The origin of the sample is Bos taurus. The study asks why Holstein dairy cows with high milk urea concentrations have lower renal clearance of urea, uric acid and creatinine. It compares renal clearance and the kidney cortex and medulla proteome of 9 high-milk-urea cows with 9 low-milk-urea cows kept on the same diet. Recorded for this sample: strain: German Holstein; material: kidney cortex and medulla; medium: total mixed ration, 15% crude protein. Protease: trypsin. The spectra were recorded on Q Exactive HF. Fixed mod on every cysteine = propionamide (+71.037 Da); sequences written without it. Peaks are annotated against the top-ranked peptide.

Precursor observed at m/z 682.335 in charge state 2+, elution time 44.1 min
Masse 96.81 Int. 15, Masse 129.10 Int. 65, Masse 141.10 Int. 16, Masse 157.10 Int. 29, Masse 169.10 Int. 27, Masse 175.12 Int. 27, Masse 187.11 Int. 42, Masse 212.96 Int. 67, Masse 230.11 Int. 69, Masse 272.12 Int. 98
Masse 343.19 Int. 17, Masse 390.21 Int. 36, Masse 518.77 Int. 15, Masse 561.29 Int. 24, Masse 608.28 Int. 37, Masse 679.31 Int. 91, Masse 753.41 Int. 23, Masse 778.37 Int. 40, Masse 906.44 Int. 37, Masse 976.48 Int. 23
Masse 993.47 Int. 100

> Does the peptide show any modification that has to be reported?
Yes. To report: dioxidation on W9.

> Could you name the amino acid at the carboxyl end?
Arginine, R.

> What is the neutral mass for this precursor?
Using (m/z − 1.00728) × 2, the mass is 1362.655 Da.

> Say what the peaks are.
mz,ion
129.10,a2
157.10,b2
169.10,VS-H2O internal
175.12,y1
187.11,VS internal
272.12,b3
390.21,y3
608.28,y4
679.31,y5
906.44,y7
993.47,y8

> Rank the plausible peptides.
GVDVSQVAW[+31.9898]QSR
Match confidence: good